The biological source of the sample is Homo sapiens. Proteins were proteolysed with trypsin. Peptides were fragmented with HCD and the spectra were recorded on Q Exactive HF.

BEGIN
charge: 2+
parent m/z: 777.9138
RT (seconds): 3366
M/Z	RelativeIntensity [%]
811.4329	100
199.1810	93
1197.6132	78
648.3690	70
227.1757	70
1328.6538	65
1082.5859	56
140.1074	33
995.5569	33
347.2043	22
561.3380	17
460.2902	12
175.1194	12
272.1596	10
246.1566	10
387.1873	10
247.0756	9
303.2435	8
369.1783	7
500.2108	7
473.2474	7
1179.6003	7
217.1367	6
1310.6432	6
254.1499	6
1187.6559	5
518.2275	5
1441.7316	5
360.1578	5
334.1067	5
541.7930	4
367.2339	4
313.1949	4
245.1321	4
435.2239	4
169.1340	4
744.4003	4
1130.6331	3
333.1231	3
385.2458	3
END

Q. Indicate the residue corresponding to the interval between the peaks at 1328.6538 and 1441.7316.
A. Measured gap 113.0778 versus residue mass 113.0841: a match to leucine or isoleucine (L/I).

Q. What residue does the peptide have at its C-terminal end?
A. Arginine, symbol R.

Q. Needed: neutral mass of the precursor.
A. From (m/z − 1.00728) × 2 we get 1553.813 Da.

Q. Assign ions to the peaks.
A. y_1 = 175.1194 | a_2 = 199.1810 | int. LM-CO = 217.1367 | b_2 = 227.1757 | int. LM = 245.1321 | y_2 = 246.1566 | int. MD = 247.0756 | int. SK(+56.03)-H2O = 254.1499 | int. SK(+56.03) = 272.1596 | int. MDS = 334.1067 | y_3 = 347.2043 | int. LMD = 360.1578 | int. DSK(+56.03)-H2O = 369.1783 | int. DSK(+56.03) = 387.1873 | int. SK(+56.03)Y = 435.2239 | y_4 = 460.2902 | b_4 = 473.2474 | int. MDSK(+56.03) = 518.2275 | y_9 2+ = 541.7930 | y_5 = 561.3380 | y_6 = 648.3690 | b_6 = 744.4003 | y_7 = 811.4329 | y_8 = 995.5569 | y_9 = 1082.5859 | y_10-H2O = 1179.6003 | y_10 = 1197.6132 | y_11-H2O = 1310.6432 | y_11 = 1328.6538 | y_12 = 1441.7316

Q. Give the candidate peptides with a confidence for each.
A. LLMDSK(+56.03)YSTLTAR (prob. 0.90)

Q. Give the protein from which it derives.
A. LIM and cysteine-rich domains protein 1 (LMCD1, Q9NZU5), residues 72 to 84.

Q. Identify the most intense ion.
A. The peak at m/z 811.4329 is y_7: the last 7 residues (YSTLTAR), charge 1+.